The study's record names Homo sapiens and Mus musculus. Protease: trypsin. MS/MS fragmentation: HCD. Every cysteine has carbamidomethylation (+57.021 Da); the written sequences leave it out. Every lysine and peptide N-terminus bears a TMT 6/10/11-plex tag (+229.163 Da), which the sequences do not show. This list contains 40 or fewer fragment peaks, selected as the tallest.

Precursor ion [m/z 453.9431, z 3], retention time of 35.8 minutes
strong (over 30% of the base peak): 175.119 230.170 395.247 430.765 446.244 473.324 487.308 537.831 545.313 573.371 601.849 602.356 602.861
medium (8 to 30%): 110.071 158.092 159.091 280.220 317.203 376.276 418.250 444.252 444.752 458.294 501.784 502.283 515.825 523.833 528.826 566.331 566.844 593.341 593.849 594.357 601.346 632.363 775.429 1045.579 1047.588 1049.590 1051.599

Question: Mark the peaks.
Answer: 376.276 y1, 473.324 y2, 317.203 b1, 446.244 b2, 545.313 b3, 444.252 b5(2+), 418.250 a2, 159.091 immonium W, 230.170 intact tag, 444.752 b5(2+) M+1

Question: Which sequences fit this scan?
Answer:
* SEVWRPK (confident)

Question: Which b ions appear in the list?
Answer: b1, b2, b3 and b5.